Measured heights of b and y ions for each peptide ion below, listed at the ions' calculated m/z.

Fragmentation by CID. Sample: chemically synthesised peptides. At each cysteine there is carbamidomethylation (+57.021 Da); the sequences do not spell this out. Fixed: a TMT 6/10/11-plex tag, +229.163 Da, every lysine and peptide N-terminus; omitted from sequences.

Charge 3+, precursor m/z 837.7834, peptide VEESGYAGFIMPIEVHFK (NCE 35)
329.239; 20 b1
330.705; 110 y3^2
376.276; 290 y1
380.239; 50 y4^2
444.761; 70 y5^2
458.281; 70 b2
501.303; 30 y6^2
523.344; 440 y2
549.829; 699 y7^2
587.324; 90 b3
615.349; 240 y8^2
660.403; 569 y3
671.891; 20 y9^2
674.356; 40 b4
731.377; 80 b5
745.426; 70 y10^2
759.471; 240 y4
773.936; 80 y11^2
809.455; 210 y12^2
888.514; 190 y5
890.987; 40 y13^2
894.441; 130 b6
919.497; 30 y14^2
963.013; 70 y15^2
965.478; 140 b7
995.003; 130 b16^2
1001.598; 80 y6
1022.499; 500 b8
1027.535; 50 y16^2
1068.537; 130 b17^2
1092.056; 30 y17^2
1098.651; 999 y7
1169.568; 470 b9
1229.691; 240 y8
1282.652; 320 b10
1342.775; 50 y9
1413.692; 509 b11
1546.865; 10 y11
1623.829; 30 b13
1752.872; 30 b14
1851.940; 50 b15

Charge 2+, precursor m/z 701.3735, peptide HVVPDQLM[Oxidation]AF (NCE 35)
367.229; 20 b1
384.159; 60 y3
453.256; 80 b6^2
466.298; 100 b2
497.243; 30 y4
509.798; 250 b7^2
565.366; 719 b3
583.315; 999 b8^2
618.834; 789 b9^2
625.301; 30 y5
662.419; 20 b4
777.446; 90 b5
837.381; 500 y7
905.504; 90 b6
936.450; 50 y8
1018.588; 170 b7
1035.518; 10 y9

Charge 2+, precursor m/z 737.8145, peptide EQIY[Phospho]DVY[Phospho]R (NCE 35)
359.213; 280 b1
418.149; 190 y2
438.140; 10 y5^2
487.271; 230 b2
517.217; 839 y3
558.712; 30 y7^2
600.355; 210 b3
632.244; 130 y4
843.385; 130 b4
875.274; 200 y5
958.412; 999 b5
988.358; 190 y6
1057.480; 340 b6
1116.416; 20 y7
1300.510; 210 b7

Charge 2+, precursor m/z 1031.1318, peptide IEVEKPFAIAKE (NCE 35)
343.254; 90 b1
472.297; 210 b2
505.318; 110 y2
571.365; 170 b3
576.355; 210 y3
577.863; 20 b6^2
651.397; 20 b7^2
681.431; 210 y8^2
686.916; 70 b8^2
689.440; 120 y4
700.408; 220 b4
743.458; 80 b9^2
745.953; 50 y9^2
760.477; 110 y5
778.976; 50 b10^2
795.487; 250 y10^2
860.008; 240 y11^2
907.545; 80 y6
957.605; 609 b11^2
1004.598; 999 y7
1057.666; 539 b5
1154.719; 20 b6
1301.787; 100 b7
1361.856; 250 y8
1372.824; 180 b8
1485.908; 210 b9
1490.898; 150 y9
1556.945; 120 b10
1589.967; 130 y10
1719.009; 120 y11

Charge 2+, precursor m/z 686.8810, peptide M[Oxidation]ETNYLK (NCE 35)
376.276; 909 y1
377.206; 280 b1
489.360; 559 y2
506.248; 320 b2
607.296; 140 b3
652.423; 340 y3
721.339; 150 b4
766.466; 480 y4
867.514; 999 y5
884.402; 310 b5
996.556; 529 y6
997.486; 699 b6

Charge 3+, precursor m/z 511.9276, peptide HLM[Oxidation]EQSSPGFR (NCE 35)
175.119; 40 y1
238.634; 80 y4^2
240.660; 60 b2^2
282.150; 30 y5^2
314.178; 300 b3^2
322.187; 10 y2
367.229; 140 b1
379.209; 340 y3
389.696; 40 y7^2
442.729; 999 b5^2
454.217; 60 y8^2
476.262; 559 y4
480.313; 360 b2
486.245; 210 b6^2
527.735; 60 y9^2
529.761; 70 b7^2
563.294; 300 y5
578.287; 20 b8^2
606.798; 20 b9^2
627.349; 150 b3
650.326; 549 y6
680.332; 30 b10^2
756.391; 90 b4
778.384; 80 y7
884.450; 10 b5
907.427; 80 y8
1058.514; 10 b7

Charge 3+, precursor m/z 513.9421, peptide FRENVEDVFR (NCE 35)
175.119; 97 y1
322.187; 32 y2
331.695; 64 b3^2
377.239; 32 b1
388.716; 97 b4^2
421.256; 580 y3
502.772; 161 b6^2
536.283; 161 y4
560.285; 999 b7^2
609.819; 226 b8^2
665.325; 161 y5
683.354; 322 b9^2